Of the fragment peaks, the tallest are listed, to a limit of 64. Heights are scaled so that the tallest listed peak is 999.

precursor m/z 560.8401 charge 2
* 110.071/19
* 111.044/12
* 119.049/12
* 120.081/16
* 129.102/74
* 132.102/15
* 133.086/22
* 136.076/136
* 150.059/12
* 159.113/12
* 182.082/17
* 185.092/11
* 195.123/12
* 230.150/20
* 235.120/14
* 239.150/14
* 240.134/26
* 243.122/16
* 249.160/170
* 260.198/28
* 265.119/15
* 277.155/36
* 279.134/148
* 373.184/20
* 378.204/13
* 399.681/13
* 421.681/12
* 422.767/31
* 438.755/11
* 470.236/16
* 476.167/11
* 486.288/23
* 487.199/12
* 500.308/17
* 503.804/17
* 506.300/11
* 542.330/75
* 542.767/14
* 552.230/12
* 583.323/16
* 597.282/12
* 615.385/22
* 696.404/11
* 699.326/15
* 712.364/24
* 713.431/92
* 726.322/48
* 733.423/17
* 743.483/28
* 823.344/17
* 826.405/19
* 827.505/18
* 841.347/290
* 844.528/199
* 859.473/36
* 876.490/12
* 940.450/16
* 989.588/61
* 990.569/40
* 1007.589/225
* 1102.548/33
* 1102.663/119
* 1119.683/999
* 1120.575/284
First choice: IYTKLNQKI [confident]
Chemical formula: C52H89N13O14 | Theoretical neutral mass: 1119.6652 Da | Precursor error: +0.4 ppm | Bonds covered: 7 of 8 | Neutral mass: 1119.666 Da | Residues whose order the peaks leave open: L5-N6
Peak labels:
| m/z | ion |
|---|---|
| 132.102 | y1 |
| 136.076 | imm(Y) |
| 249.160 | a2 |
| 260.198 | y2 |
| 277.155 | b2 |
| 378.204 | b3 |
| 422.767 | y7^2+ |
| 486.288 | b8-18^2+ |
| 506.300 | b4 |
| 615.385 | y5 |
| 733.423 | b6 |
| 743.483 | y6 |
| 827.505 | y7-17 |
| 844.528 | y7 |
| 989.588 | b8 |
| 990.569 | y8-17 |
| 1007.589 | y8 |
Another precursor seems to contribute: RTDPLENNY (2+, m/z 561.27): y1 182.082, b3 373.184, b4 470.236, b5 583.323, b6 712.364, b7 826.405, b8 940.450

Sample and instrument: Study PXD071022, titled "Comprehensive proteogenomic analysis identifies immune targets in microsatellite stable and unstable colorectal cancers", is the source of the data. Material from Homo sapiens was analysed. Conditions of this sample: material: primary tumor tissue (large intestine); clinical group: colorectal adenocarcinoma; extract: HLA class I peptides (W6/32 immunoprecipitation). Digestion enzyme: none used. Which instrument? Orbitrap Ascend.